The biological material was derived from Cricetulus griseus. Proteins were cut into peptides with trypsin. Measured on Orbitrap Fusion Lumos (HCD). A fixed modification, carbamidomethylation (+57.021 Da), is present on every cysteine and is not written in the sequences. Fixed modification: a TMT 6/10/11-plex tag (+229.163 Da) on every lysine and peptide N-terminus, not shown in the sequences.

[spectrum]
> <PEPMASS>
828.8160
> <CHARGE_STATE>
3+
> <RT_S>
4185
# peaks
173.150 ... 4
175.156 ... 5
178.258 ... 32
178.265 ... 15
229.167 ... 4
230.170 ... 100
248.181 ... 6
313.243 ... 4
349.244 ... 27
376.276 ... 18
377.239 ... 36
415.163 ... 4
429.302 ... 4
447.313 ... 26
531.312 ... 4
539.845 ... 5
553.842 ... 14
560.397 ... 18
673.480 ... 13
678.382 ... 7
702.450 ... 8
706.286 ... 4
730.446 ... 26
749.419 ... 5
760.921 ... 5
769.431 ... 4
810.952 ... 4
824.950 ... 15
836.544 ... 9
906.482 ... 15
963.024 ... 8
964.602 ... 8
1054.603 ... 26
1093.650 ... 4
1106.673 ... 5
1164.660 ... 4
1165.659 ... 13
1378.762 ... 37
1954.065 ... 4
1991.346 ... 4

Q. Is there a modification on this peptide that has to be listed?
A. No.

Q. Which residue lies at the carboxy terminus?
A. Lysine, written K.

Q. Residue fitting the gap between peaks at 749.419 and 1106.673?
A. The spacing comes out at 357.254. That corresponds to lysine (K) with a TMT 6/10/11-plex tag, residue mass 357.258.

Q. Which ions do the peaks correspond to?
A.
230.170: whole tag
349.244: a1
376.276: y1
377.239: b1
415.163: internal PGME
429.302: y2-H2O
447.313: y2
531.312: b3
553.842: b6 2+
560.397: y3
673.480: y4
678.382: b4
706.286: internal PGMEQY
730.446: internal PGFAK
749.419: b5
760.921: b10 2+
824.950: b11 2+
836.544: y5
906.482: b12 2+
963.024: b13 2+
964.602: y6
1054.603: y15 2+
1093.650: y7
1106.673: b6
1378.762: y10

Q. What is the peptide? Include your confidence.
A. FPGFAKPGMEQYLLAK
Reliability: high, 99%